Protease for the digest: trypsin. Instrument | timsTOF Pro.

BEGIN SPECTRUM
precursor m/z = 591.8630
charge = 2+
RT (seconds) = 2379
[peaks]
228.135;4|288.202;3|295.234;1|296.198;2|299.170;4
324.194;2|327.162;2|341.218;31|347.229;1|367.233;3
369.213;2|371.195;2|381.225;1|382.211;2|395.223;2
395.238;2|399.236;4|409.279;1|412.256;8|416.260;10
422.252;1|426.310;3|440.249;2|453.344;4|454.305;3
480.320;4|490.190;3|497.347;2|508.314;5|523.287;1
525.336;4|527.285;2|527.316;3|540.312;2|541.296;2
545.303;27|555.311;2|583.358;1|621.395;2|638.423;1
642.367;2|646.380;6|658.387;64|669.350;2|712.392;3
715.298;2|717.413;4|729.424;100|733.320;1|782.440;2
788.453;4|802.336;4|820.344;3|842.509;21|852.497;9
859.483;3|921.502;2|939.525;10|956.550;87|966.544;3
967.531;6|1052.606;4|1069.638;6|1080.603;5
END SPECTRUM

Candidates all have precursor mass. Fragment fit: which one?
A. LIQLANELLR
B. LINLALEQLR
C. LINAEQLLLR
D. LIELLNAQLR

Option B: LINLALEQLR. In terms of matched b and y ions, the counts are 4 for A, 12 for B, 9 for C and 4 for D.

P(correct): 0.99
Marked peaks: 228.14 is int(IN) | 288.20 is y2 | 299.17 is int(NLA) | 324.19 is b3-17 | 341.22 is b3 | 399.24 is y3-17 | 412.26 is int(INLA) | 416.26 is y3 | 426.31 is a4 | 454.31 is b4 | 497.35 is a5 | 508.31 is b5-17 | 525.34 is b5 | 545.30 is y4 | 621.40 is b6-17 | 638.42 is b6 | 658.39 is y5 | 712.39 is y6-17 | 729.42 is y6 | 842.51 is y7 | 939.53 is y8-17 | 956.55 is y8 | 1052.61 is y9-17 | 1069.64 is y9